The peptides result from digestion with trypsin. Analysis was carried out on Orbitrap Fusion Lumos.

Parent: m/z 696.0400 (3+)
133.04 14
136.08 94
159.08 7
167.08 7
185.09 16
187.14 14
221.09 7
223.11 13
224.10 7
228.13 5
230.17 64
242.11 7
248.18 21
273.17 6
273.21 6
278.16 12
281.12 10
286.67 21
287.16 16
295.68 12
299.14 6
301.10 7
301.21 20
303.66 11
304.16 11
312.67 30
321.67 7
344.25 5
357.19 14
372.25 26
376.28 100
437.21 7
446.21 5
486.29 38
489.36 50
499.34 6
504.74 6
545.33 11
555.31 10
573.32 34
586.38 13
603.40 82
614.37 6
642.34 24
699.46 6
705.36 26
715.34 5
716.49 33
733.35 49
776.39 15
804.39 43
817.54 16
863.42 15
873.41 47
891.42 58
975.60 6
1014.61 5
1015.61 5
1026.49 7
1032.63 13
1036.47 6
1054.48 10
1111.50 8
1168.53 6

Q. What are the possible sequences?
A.
#1 (tmt)-AANSC(cam)ASYGGTTLNLK(tmt) (0.99)

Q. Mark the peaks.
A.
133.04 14 C(cam) immonium
136.08 94 Y immonium
159.08 7 AS internal
167.08 7 none
185.09 16 none
187.14 14 none
221.09 7 YG internal
223.11 13 none
224.10 7 none
228.13 5 LN internal
230.17 64 intact tag
242.11 7 none
248.18 21 none
273.17 6 none
273.21 6 a1
278.16 12 none
281.12 10 none
286.67 21 none
287.16 16 none
295.68 12 none
299.14 6 none
301.10 7 none
301.21 20 b1
303.66 11 none
304.16 11 none
312.67 30 none
321.67 7 none
344.25 5 a2
357.19 14 none
372.25 26 b2
376.28 100 y1
437.21 7 none
446.21 5 none
486.29 38 b3
489.36 50 y2
499.34 6 none
504.74 6 none
545.33 11 a4
555.31 10 b4-H2O
573.32 34 b4
586.38 13 y3-NH3
603.40 82 y3
614.37 6 none
642.34 24 none
699.46 6 y4-NH3
705.36 26 a5
715.34 5 b5-H2O
716.49 33 y4
733.35 49 b5
776.39 15 a6
804.39 43 b6
817.54 16 y5
863.42 15 a7
873.41 47 b7-H2O
891.42 58 b7
975.60 6 y7
1014.61 5 y8-H2O
1015.61 5 y8-NH3
1026.49 7 a8
1032.63 13 y8
1036.47 6 b8-H2O
1054.48 10 b8
1111.50 8 b9
1168.53 6 b10

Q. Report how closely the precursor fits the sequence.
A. We calculate m/z 696.0383, so the error is +2.5 ppm.

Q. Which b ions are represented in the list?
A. b1, b2, b3, b4, b5, b6, b7, b8, b9 and b10.